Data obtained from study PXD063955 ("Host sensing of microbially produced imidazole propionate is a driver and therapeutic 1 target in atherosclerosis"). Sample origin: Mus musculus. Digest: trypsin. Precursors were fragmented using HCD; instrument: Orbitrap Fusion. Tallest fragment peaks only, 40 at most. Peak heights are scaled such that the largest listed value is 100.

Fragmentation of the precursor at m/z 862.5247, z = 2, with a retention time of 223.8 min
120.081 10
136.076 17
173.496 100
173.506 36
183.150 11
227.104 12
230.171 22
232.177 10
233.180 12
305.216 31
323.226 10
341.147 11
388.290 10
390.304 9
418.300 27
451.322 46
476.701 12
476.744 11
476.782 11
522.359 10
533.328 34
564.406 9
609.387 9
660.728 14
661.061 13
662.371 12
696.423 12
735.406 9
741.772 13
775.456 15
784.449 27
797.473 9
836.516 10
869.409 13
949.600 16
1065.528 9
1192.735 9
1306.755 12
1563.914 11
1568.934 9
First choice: (+304.21)-IN(+0.98)EILSNALK(+304.21) (very high)
Elemental formula: C65[13C]14H136N14[15N]4O23; Calculated monoisotopic mass: 1723.0377 Da; Mass error: -1.6 ppm; Share of listed intensity explained: 33%; Cleavages seen: 7 of 9; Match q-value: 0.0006; Protein: Heterogeneous nuclear ribonucleoprotein M (Hnrnpm, Q9D0E1); Position in protein: 371-380; Organism: Mus musculus; Neutral mass: 1723.035 Da; Stretches of unproven order: S6-A8
Marked peaks:
  451.322 y(1)
  564.406 y(2)
  836.516 y(5)
  949.600 y(6)
  1306.755 y(9)
  418.300 b(1)
  533.328 b(2)
  662.371 b(3)
  775.456 b(4)
  390.304 a(1)
  305.216 intact tag